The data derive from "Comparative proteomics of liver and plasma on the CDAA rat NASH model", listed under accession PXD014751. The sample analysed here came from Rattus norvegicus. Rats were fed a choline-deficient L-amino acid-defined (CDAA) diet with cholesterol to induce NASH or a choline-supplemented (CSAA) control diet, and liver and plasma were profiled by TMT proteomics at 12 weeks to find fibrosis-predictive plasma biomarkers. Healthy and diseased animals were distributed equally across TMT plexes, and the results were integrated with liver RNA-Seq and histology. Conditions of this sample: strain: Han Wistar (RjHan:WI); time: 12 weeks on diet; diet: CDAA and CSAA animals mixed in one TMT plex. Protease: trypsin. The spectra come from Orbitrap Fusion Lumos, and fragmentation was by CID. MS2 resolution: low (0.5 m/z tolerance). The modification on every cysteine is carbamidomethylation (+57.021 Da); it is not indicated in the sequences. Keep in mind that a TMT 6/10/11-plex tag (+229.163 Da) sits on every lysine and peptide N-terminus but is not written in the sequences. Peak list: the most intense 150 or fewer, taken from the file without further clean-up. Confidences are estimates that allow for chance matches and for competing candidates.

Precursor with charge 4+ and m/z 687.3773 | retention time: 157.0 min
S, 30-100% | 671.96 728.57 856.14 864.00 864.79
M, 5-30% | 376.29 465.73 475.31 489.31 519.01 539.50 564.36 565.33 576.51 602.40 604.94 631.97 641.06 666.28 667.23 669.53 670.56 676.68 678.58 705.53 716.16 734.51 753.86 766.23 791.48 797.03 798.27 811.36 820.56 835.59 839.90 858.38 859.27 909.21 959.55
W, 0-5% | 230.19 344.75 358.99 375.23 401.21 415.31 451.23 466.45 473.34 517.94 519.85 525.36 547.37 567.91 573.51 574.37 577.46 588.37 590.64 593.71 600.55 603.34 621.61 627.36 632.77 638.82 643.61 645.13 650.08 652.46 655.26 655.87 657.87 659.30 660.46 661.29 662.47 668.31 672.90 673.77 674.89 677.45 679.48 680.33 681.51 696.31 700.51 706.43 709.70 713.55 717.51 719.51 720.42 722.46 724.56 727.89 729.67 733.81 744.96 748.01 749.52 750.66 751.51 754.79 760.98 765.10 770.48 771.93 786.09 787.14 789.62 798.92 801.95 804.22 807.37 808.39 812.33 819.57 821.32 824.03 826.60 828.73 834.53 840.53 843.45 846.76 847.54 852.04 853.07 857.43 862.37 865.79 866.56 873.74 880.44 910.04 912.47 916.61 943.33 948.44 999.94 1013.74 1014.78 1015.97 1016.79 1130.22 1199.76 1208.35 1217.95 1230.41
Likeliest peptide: EKLTFMEEEDKDLYIR
Chance of being right: 99%
Mods: only the fixed ones; Error: -2.4 ppm; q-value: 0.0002; Precursor neutral mass: 2745.480 Da; Stretches of unproven order: E1-F5, E9-D10, K11-D12
Matched peaks:
* 451.23 = y(3)
* 564.36 = y(4)
* 519.01 = y(6)^2+
* 641.06 = y(8)^2+
* 705.53 = y(9)^2+
* 539.50 = b(5)^2+
* 604.94 = b(6)^2+
* 669.53 = b(7)^2+
* 856.14 = b(10)^2+
* 728.57 = b(12)^3+
* 766.23 = b(13)^3+
* 820.56 = b(14)^3+
* 858.38 = b(15)^3+
* 671.96 = y(14)-H2O^3+
* 565.33 = y(4) M+1